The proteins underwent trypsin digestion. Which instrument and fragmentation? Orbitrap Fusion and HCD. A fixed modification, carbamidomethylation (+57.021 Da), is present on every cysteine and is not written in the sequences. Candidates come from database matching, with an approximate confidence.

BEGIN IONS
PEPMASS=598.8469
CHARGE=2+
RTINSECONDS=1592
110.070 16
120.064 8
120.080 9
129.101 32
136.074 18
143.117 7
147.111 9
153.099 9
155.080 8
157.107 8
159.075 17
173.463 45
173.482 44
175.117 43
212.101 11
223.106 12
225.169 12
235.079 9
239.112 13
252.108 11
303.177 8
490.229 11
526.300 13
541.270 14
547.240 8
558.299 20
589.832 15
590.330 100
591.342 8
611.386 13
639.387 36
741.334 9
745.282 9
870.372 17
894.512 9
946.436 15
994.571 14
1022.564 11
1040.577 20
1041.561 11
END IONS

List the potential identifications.
#1 RLANALPASQR [99%]

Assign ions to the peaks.
  157.107 y1-H2O
  159.075 AS internal
  175.117 y1
  303.177 y2
  526.300 b5
  541.270 y5-NH3
  558.299 y5
  589.832 parent-H2O 2+
  590.330 parent-NH3 2+
  639.387 b6
  894.512 b9
  994.571 a10
  1022.564 b10
  1040.577 y10

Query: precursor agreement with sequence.
Compared with the calculated m/z (598.8466), the error amounts to +0.6 ppm.

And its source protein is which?
Vinculin (ROHU_031525, A0A498LMD3), residues 528 to 538; the same sequence is also encoded elsewhere (other genes: 2).

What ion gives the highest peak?
The ion at m/z 590.330 is parent-NH3 2+, corresponding to the whole peptide after loss of ammonia.